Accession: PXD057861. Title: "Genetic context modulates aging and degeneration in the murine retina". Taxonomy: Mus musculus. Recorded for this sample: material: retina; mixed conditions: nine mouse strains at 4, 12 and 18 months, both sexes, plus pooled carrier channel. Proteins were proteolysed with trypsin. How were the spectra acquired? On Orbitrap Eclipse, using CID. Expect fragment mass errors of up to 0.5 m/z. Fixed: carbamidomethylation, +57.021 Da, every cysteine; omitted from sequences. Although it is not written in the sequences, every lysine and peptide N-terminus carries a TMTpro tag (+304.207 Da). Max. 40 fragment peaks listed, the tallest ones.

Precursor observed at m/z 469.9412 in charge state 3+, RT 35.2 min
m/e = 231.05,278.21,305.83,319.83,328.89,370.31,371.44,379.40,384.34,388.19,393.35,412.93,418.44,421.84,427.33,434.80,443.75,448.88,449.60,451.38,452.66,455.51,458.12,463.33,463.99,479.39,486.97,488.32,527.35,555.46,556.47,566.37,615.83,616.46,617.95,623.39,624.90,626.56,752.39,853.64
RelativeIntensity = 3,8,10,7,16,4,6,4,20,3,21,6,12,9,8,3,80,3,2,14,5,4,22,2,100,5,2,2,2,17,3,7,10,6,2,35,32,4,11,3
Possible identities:
* LHTEGDK (confidence 0.99)
Molecular formula: C49[13C]14H104N12[15N]4O19; Monoisotopic mass: 1406.8015 Da; Error: +0.2 ppm; Matched intensity: 57%; Organism: Mus musculus; Stretches of unproven order: L1-H2
Annotation:
278.21: b2++
328.89: b3++
384.34: b4-H2O++
393.35: b4++
418.44: b1 or y5-H2O++
421.84: b5++
427.33: y5++
451.38: y1
463.99: precursor-H2O+++
479.39: b6++
527.35: a2
555.46: b2
556.47: b2 isotope
566.37: y2
623.39: y3
752.39: y4
853.64: y5